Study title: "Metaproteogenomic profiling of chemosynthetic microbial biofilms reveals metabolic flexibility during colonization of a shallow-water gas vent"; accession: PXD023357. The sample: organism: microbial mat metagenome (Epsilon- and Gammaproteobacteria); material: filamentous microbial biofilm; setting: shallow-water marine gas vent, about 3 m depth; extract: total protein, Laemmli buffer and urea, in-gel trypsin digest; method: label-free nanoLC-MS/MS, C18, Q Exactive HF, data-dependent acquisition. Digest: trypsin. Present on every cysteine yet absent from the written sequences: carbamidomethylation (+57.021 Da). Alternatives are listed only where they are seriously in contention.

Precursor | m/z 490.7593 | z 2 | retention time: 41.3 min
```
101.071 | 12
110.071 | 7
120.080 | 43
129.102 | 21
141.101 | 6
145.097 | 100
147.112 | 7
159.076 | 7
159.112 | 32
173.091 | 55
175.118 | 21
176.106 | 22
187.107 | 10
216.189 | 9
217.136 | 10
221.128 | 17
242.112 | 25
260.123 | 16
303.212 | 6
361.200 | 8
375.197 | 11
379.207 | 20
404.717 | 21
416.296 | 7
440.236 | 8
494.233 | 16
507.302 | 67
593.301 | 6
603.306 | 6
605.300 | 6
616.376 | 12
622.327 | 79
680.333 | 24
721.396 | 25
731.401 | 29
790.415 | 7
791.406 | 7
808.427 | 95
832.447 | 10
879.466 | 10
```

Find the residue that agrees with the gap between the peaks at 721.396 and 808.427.
The residue matching the gap of 87.031 is serine (S), residue mass 87.032.

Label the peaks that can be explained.
F immonium 120.080
y1-H2O 129.102
a2 145.097
y1 147.112
AS internal 159.076
SV-CO internal 159.112
b2 173.091
SV internal 187.107
b3-H2O 242.112
b3 260.123
y2 303.212
y6²⁺ 361.200
y7²⁺ 404.717
y8²⁺ 440.236
y4 507.302
y5-NH3 605.300
y5 622.327
y6 721.396
y7-H2O 790.415
y7-NH3 791.406
y7 808.427
y8 879.466

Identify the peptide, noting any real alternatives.
TASVDGFRK, 90%

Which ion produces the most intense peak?
m/z 145.097 corresponds to a2, i.e. the first 2 residues (TA), charge 1+, minus CO.

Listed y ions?
y1, y2, y4, y5, y6, y7 and y8.

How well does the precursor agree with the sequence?
The mass error is -4.7 ppm, as the calculated m/z is 490.7616.

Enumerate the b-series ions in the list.
b2 and b3.